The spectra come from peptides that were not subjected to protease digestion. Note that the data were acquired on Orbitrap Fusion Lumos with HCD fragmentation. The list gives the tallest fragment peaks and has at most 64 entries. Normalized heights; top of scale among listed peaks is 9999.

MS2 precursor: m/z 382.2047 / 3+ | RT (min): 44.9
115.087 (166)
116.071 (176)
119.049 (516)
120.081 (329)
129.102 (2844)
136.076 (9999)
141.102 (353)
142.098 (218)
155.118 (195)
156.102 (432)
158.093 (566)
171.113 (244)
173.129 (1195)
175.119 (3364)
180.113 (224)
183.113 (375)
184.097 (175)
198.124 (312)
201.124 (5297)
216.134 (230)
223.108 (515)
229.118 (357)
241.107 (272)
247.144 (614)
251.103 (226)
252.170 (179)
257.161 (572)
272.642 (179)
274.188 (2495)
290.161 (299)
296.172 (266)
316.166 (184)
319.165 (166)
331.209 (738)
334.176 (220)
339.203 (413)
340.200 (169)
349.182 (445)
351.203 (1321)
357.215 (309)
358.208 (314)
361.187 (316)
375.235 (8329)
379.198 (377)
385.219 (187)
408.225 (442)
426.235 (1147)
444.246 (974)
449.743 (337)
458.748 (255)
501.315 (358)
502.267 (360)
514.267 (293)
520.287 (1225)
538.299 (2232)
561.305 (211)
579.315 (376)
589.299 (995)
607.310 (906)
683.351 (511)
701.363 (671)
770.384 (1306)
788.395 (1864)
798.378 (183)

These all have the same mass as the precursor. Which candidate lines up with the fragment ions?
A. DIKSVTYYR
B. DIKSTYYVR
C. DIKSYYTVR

Answer: C

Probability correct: 0.99
Marked peaks:
immonium Y	136.076
y3	375.235
a2	201.124
y1	175.119
y2	274.188
y4	538.299
y6	788.395
y4-H2O	520.287
b4-H2O	426.235
b5-H2O	589.299
b4	444.246
b5	607.310
y5	701.363
y2-NH3	257.161
y1-NH3	158.093
internal SY-CO	223.108
y5-H2O	683.351
b3-H2O	339.203
internal KSY	379.198
a5	579.315
b2	229.118
y7-H2O^2	449.743
internal KSY-H2O	361.187
y3-NH3	358.208
internal KS-H2O	198.124
b3	357.215
y7^2	458.748
internal KS	216.134
internal SY	251.103